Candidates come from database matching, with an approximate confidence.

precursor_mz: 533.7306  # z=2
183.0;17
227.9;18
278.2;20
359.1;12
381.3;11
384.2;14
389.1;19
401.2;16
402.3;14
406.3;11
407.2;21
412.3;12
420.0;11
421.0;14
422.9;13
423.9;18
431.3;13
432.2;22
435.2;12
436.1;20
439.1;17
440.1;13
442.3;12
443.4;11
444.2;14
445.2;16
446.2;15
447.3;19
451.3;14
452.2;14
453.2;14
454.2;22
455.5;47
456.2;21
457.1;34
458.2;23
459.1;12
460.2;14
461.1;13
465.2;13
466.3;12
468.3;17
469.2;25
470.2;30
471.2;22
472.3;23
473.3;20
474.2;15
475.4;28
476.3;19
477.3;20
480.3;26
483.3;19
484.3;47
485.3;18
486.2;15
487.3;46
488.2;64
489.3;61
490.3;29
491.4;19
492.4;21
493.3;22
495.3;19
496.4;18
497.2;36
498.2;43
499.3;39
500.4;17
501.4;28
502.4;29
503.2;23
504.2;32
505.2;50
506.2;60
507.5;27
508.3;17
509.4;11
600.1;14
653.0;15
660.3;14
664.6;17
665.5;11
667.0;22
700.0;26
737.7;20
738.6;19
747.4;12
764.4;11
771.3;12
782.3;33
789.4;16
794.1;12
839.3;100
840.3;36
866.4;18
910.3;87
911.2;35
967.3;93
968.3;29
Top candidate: VGAGS(fo)EMEMK [85%]
Formula: C42H71N11O17S2
Calculated monoisotopic mass: 1065.4471 Da
Precursor error: -0.4 ppm
Share of listed intensity explained: 25%
Bond coverage: 6 of 9
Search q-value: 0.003
Measured neutral mass: 1065.447 Da
Peak annotations: y2 = 278.2, y3 = 407.2, y6 = 782.3, y7 = 839.3, y8 = 910.3, y8++ = 455.5, y9 = 967.3, y9++ = 484.3, b3 = 227.9, b7 = 660.3, b8-H2O = 771.3, y7 isotope = 840.3, y8 isotope = 911.2, y9 isotope = 968.3

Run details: The proteins had been digested by trypsin. Run on LTQ Orbitrap XL ETD. Fragments were measured at unit resolution, so match them within 0.5 m/z.